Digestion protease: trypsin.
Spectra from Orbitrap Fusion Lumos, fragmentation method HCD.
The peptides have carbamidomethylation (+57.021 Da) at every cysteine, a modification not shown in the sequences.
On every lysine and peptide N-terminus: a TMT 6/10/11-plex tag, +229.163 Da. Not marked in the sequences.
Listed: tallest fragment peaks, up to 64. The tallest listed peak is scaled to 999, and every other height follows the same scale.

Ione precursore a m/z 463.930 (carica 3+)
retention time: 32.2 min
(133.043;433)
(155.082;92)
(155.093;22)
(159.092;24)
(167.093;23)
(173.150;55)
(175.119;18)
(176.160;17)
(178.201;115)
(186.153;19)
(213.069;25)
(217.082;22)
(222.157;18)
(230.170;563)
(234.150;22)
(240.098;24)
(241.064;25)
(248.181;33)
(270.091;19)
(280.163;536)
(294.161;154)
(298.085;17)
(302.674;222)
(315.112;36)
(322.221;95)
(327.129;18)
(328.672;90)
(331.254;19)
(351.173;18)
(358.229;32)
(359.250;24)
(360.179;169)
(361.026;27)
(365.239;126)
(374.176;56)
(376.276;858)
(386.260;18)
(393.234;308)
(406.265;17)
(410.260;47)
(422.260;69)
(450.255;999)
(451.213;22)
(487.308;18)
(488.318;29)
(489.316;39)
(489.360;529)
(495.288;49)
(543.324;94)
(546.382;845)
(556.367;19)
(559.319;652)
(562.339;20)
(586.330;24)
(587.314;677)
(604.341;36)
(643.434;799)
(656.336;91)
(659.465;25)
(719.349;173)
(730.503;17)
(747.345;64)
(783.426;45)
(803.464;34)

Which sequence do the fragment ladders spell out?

The 3+ precursor ion, m/z 463.930, has neutral mass 1388.768 Da.

y series, reading in from the C-terminus, initial value water plus a proton (19.018):
y1 376.276: +357.258 = K(+229.16)
y2 489.360: +113.084 = L/I
y3 546.382: +57.022 = G
y4 643.434: +97.052 = P
y5 803.464: +160.030 = C(+57.02)
MH+ minus the last y ion: 586.31 = a gap that this step does not resolve

Series: b; read from: N-terminus; start: a proton (1.007):
b1 393.234: +392.227 = Y with the terminal +229.16
b2 450.255: +57.021 = G
b3 587.314: +137.059 = H
b4 747.345: +160.031 = C(+57.02)

The peptide comes out as YGHCPGLK, calculated mass 1388.764 Da. The mass differences alone cannot distinguish L from I.

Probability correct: 0.99
Peak labels: immonium C(cam) = 133.043, int PG = 155.082, cleaved tag = 230.170, b(3)^2 = 294.161, int CPG = 315.112, y(4)^2 = 322.221, y(1)-17 = 359.250, a(1) = 365.239, b(4)^2 = 374.176, y(1) = 376.276, b(1) = 393.234, a(2) = 422.260, b(2) = 450.255, b(6)^2 = 451.213, y(2) = 489.360, y(3) = 546.382, a(3) = 559.319, b(3) = 587.314, y(4) = 643.434, a(4) = 719.349, b(4) = 747.345, y(5) = 803.464